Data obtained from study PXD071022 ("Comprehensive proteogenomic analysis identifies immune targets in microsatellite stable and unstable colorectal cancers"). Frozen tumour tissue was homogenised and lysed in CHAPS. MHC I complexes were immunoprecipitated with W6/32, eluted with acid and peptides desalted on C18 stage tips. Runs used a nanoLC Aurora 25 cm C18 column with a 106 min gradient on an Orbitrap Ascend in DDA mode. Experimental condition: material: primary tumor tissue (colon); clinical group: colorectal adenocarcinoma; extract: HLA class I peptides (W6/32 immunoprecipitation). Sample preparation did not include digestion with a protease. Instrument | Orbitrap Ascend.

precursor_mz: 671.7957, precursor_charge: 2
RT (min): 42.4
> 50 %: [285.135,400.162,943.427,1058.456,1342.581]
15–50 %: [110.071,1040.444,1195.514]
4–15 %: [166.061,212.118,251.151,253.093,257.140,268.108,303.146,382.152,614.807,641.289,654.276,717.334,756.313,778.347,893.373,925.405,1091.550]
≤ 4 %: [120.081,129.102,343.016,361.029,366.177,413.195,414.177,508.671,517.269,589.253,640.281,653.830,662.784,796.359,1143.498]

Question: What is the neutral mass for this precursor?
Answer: 1341.577 Da, from (m/z − 1.00728) × 2.

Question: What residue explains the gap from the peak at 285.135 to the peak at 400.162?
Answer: Measured gap 115.027 versus residue mass 115.027: a match to aspartate (D).

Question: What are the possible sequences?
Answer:
1) FHDPESAQQHF, 99%

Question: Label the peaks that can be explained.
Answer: 303.146 y2 | 717.334 y6 | 943.427 y8 | 1058.456 y9 | 1195.514 y10 | 285.135 b2 | 400.162 b3 | 1040.444 b9 | 589.253 b10++ | 413.195 y3-H2O | 414.177 y3-NH3 | 382.152 b3-H2O | 257.140 a2 | 662.784 precursor-H2O++ | 1342.581 precursor | 253.093 HD internal | 641.289 PESAQQ internal | 110.071 H immonium | 120.081 F immonium

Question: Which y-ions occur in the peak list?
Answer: y2, y6, y8, y9 and y10.